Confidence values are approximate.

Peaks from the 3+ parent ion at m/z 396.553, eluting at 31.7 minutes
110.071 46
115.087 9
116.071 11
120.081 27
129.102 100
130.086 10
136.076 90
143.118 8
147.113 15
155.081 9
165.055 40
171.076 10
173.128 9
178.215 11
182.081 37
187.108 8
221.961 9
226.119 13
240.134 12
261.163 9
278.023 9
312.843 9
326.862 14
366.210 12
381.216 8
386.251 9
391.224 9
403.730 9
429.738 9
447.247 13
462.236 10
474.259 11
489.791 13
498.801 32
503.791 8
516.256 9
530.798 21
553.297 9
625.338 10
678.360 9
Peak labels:
  136.076 Imm-Y
  182.081 y1
  386.251 b3
  403.730 b6^2+
  447.247 b7^2+
  503.791 b8^2+
  678.360 b5
Leading candidate: RTKYEKSLY
Confidence in the match: 99%
PTMs: none | Formula: C54H86N14O16 | Calculated monoisotopic mass: 1186.6346 Da | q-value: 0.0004 | Protein match: Annexin A6 (ANXA6, P08133) | Species: Homo sapiens | Neutral mass: 1186.637 Da | Stretches of unproven order: R1-K3, Y4-E5

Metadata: Species of origin: Homo sapiens. The sample: extract: HLA-I bound peptides (immunoprecipitation). Digestion protocol: none (no protease). MS2 spectra: HCD, acquired on Orbitrap Fusion Lumos.